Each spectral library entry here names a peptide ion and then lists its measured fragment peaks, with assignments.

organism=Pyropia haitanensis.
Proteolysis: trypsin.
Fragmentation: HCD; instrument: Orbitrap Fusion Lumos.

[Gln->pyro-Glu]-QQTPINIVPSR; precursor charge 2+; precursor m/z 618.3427
  112.1473 5
  120.0812 6
  136.0751 11
  139.3658 6
  175.1189 16 <y1>
  178.2054 27
  178.2461 36
  183.1490 47
  211.1417 9
  212.1015 7 <a2>
  212.6585 6
  240.0979 12 <b2>
  304.1539 7
  325.1873 35 <int. PIN>
  341.1419 9 <b3>
  359.2057 100 <y3>
  375.1389 51
  376.1469 11
  420.1964 11
  438.2811 14
  448.2730 16 <y8++>
  458.2738 59 <y4>
  520.2424 15
  523.2791 10
  551.2908 11 <b5>
  565.3345 23
  566.3235 12
  571.3621 20 <y5>
  635.2651 32
  685.4001 95 <y6>
  778.4031 24 <b7>
  798.4884 13 <y7>
  849.3672 15
  895.5356 47 <y8>
  977.4293 12
Estimated confidence: 99%

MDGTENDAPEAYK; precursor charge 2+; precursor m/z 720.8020
  129.1011 7 <y1-H2O>
  130.0855 8 <y1-NH3>
  131.0811 5 <int. GT-CO>
  136.0750 5 <immonium Y>
  147.1109 16 <y1>
  159.0755 5 <int. GT>
  174.0564 8
  175.1176 8
  178.2115 10
  200.1016 5
  201.0669 14
  219.0770 15 <a2>
  227.0996 10 <int. PE>
  228.0950 7
  247.0728 29 <b2>
  256.0919 12 <int. DGT-H2O>
  274.1037 7 <int. DGT>
  298.1378 25 <int. APE>
  304.0951 16 <b3>
  310.1748 24 <y2>
  341.1193 8
  359.1308 9
  365.2188 5
  381.2128 23 <y3>
  385.1336 11
  387.1315 6 <b4-H2O>
  405.1426 7 <b4>
  413.1378 6
  433.2111 6
  461.2055 6
  484.2065 5
  510.2564 6 <y4>
  516.1743 5 <b5-H2O>
  517.1852 5
  572.2670 5
  589.2823 7
  598.2457 5
  606.2782 20
  607.3056 100 <y5>
  660.3192 6
  678.3409 63 <y6>
  681.7019 5
  698.8395 14
  699.3261 7
  703.2737 7
  704.3023 6
  711.8266 5
  728.2026 6
  793.3655 26 <y7>
  883.4401 15
  890.3870 8 <y8-NH3>
  907.4103 50 <y8>
  954.4874 9
  1018.4525 10 <y9-H2O>
  1019.4219 7 <y9-NH3>
  1036.4487 39 <y9>
  1041.5028 16
  1137.4788 7
  1176.4625 5
  1177.4883 5 <y11-NH3>
  1194.5175 29 <y11>
  1292.5503 5
  1309.5492 25 <y12>
  1310.5344 16
Estimated confidence: 99%

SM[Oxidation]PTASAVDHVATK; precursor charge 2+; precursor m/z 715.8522
  126.0753 9
  129.1013 13 <y1-H2O>
  136.0388 25
  143.0810 19
  154.0496 60
  171.1127 12 <int. AV>
  178.2085 21
  178.2456 25
  181.0960 14 <int. PT-H2O>
  199.1078 18 <int. PT>
  200.0397 26
  235.0756 25 <b2>
  252.1386 22
  555.3239 26 <y5>
  598.8191 65 <y12++>
  642.3189 16
  670.3524 17 <y6>
  769.4261 16 <y7>
  840.4740 23 <y8>
  878.4475 24
  927.4988 36 <y9>
  998.5226 35 <y10>
  999.5482 23
  1099.5547 20 <y11>
  1100.5725 17
  1196.6373 100 <y12>
  1197.6252 67
Estimated confidence: 99%

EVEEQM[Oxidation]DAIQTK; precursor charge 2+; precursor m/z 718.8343
  147.1122 18 <y1>
  178.2316 64
  183.1107 50
  201.1220 100 <a2>
  211.1067 33 <b2-H2O>
  213.0872 13
  229.1176 32 <b2>
  241.0805 21
  248.1603 38 <y2>
  259.0885 29
  340.1463 14 <b3-H2O>
  358.2130 25 <y3-H2O>
  359.1902 35 <y3-NH3>
  369.1411 17
  376.2165 53 <y3>
  489.3073 30 <y4>
  560.3483 23 <y5>
  675.3679 40 <y6>
  822.3896 43 <y7>
  869.4274 20
  886.4696 20
  933.4302 29 <y8-NH3>
  950.4589 27 <y8>
  1015.5046 21 <y9-CH4SO>
  1079.4930 36 <y9>
  1144.5551 25
  1208.5251 30 <y10>
Estimated confidence: 99%